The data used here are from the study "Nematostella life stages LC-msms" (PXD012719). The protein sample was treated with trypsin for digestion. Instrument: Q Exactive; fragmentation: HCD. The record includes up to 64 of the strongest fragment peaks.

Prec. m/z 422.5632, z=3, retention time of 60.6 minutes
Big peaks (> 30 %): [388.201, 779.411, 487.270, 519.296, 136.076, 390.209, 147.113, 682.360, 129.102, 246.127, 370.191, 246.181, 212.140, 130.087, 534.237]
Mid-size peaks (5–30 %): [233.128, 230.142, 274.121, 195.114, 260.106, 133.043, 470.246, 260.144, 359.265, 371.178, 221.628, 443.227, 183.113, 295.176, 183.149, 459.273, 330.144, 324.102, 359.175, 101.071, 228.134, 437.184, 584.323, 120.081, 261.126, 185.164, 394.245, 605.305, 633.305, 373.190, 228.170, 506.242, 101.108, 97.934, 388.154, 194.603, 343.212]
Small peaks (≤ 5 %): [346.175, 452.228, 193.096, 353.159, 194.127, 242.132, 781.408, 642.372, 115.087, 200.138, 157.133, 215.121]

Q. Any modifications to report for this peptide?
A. Yes - carbamidomethylation on C7.

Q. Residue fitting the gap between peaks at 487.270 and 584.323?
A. The interval measures 97.053 and matches proline (P), residue mass 97.053.

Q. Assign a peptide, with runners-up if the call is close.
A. KMQVPYC[Carbamidomethyl]IVK (0.99)

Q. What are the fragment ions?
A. y1 147.11, y2 246.18, y3 359.27, y4 519.30, y5 682.36, y6 779.41, y6²⁺ 390.21, b2 260.14, b3 388.20, b3²⁺ 194.60, b4 487.27, b5 584.32, y1-H2O 129.10, y1-NH3 130.09, y2-H2O 228.17, b2-H2O 242.13, b3-H2O 370.19, b3-NH3 371.18, b4-NH3 470.25, a1 101.11, a4 459.27, internal QV-CO 200.14, internal QV 228.13, internal C[Carbamidomethyl]I-CO 246.13, internal MQ 260.11, internal C[Carbamidomethyl]I 274.12, internal YC[Carbamidomethyl] 324.10, internal MQV 359.18, internal C[Carbamidomethyl]IV 373.19, internal YC[Carbamidomethyl]I 437.18, internal PYC[Carbamidomethyl]I 534.24, internal PYC[Carbamidomethyl]IV 633.31, immonium Q 101.07, immonium C(cam) 133.04, immonium Y 136.08